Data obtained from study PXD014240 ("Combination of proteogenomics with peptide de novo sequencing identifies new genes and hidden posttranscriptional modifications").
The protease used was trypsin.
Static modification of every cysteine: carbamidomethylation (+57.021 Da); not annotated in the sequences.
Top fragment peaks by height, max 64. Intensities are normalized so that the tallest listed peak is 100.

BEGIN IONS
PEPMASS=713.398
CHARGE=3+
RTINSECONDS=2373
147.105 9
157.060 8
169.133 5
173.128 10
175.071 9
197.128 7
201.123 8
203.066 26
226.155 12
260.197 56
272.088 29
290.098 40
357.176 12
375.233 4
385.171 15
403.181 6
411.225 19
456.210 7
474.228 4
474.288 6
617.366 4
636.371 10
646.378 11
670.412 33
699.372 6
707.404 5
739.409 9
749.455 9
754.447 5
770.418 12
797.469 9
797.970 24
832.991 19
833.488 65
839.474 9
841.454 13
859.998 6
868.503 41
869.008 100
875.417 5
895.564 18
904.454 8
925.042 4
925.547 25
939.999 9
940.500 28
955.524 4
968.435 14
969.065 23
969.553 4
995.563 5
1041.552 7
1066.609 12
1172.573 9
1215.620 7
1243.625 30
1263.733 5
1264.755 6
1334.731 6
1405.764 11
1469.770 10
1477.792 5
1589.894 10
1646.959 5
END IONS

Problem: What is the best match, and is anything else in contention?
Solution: SDSLAASSRPSIAPKPVVDIK - 0.99

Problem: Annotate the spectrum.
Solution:
260.197	y2
868.503	y17++
290.098	b3
670.412	y6
1243.625	b13
272.088	b3-H2O
203.066	b2
411.225	PVVD internal
832.991	y16++
895.564	y8
385.171	b4-H2O
226.155	PK internal
173.128	SL-CO internal
636.371	PKPVVD internal
797.469	y15++
1172.573	b12
939.999	b19++
175.071	a2
201.123	SL internal
197.128	PV internal
456.210	b5-H2O
403.181	b4
474.288	y4
859.998	y17-NH3++
1646.959	y16-H2O
875.417	b9
169.133	PV-CO internal
707.404	p-H2O+++
925.042	y18++

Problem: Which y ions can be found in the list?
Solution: y2, y4, y6, y8, y15, y16, y17 and y18.

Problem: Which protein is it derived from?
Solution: serine--tRNA ligase (SMACR_09365, A0A8S8ZKW8), residues 45 to 65.

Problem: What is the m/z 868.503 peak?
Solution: m/z 868.503 is identified as y17++, representing the last 17 residues (AASSRPSIAPKPVVDIK), charge 2+.

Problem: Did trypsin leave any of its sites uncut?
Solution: It has none.